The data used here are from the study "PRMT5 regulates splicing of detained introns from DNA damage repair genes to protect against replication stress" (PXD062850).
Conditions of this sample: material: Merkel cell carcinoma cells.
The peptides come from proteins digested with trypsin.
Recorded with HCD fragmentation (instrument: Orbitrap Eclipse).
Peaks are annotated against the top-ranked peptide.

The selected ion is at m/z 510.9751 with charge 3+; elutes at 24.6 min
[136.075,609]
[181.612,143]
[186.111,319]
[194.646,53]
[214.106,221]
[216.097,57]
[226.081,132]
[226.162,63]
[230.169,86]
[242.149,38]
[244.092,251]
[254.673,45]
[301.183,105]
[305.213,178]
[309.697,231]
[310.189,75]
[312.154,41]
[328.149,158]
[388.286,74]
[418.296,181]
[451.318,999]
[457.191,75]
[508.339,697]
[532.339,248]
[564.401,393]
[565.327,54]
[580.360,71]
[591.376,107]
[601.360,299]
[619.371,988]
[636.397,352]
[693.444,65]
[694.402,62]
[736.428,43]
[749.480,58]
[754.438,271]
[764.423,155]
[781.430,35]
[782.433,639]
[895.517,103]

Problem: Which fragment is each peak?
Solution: {"451.318": "y(1)+", "226.162": "y(1)++", "508.339": "y(2)+", "254.673": "y(2)++", "636.397": "y(3)+", "749.480": "y(4)+", "418.296": "b(1)+", "532.339": "b(2)+", "619.371": "b(3)+", "782.433": "b(4)+", "895.517": "b(5)+", "310.189": "y(3)-NH3++", "601.360": "b(3)-H2O+", "764.423": "b(4)-H2O+", "591.376": "a(3)+", "754.438": "a(4)+", "242.149": "int. IQ", "136.075": "imm(Y)", "305.213": "tag ion"}

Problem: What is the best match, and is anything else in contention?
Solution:
1) (tmtpro)-LNSYIQGK(tmtpro): 0.99